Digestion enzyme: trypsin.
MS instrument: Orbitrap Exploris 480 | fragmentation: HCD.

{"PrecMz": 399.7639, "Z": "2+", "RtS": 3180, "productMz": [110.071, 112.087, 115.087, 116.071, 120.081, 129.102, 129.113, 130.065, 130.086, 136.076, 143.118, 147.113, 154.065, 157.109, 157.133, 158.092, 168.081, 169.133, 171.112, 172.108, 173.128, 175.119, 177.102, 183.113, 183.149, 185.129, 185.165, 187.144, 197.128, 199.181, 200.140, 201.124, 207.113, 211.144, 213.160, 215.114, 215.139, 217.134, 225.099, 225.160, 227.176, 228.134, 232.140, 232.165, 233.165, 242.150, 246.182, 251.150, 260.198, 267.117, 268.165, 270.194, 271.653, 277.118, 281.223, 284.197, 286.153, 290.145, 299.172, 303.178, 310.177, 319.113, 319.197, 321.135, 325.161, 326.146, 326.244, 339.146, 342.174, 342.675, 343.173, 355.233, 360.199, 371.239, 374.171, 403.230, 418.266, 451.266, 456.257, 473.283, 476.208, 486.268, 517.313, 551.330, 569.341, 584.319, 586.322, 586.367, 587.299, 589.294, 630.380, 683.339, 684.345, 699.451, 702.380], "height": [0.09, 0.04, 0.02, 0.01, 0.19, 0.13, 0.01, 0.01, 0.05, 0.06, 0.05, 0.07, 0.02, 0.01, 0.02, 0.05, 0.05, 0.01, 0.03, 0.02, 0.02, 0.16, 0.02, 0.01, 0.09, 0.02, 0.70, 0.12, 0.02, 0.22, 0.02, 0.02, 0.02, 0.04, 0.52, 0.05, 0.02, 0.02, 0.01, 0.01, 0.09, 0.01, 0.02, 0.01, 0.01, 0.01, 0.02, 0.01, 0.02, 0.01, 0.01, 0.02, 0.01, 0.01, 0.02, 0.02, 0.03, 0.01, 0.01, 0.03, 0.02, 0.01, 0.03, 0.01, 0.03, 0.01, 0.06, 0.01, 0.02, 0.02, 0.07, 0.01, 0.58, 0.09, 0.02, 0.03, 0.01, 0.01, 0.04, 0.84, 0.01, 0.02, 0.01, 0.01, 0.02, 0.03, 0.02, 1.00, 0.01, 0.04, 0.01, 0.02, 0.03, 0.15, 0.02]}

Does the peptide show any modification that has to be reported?
No reportable modification.

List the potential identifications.
1. VLIIGAGR (99%)

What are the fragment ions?
m/z 112.09: immonium R-NH3
m/z 129.11: immonium R
m/z 143.12: internal-IG-CO
m/z 157.11: y1-H2O
m/z 158.09: y1-NH3
m/z 171.11: internal-IG
m/z 175.12: y1
m/z 185.17: a2
m/z 199.18: internal-LI-CO
m/z 213.16: b2
m/z 215.11: y2-NH3
m/z 227.18: internal-LI
m/z 232.14: y2
m/z 242.15: internal-IGA
m/z 284.20: internal-IIG
m/z 286.15: y3-NH3
m/z 299.17: internal-IGAG
m/z 303.18: y3
m/z 326.24: b3
m/z 343.17: y4-NH3
m/z 355.23: internal-IIGA
m/z 360.20: y4
m/z 456.26: y5-NH3
m/z 473.28: y5
m/z 569.34: y6-NH3
m/z 586.37: y6
m/z 699.45: y7

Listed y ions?
y1, y2, y3, y4, y5, y6 and y7.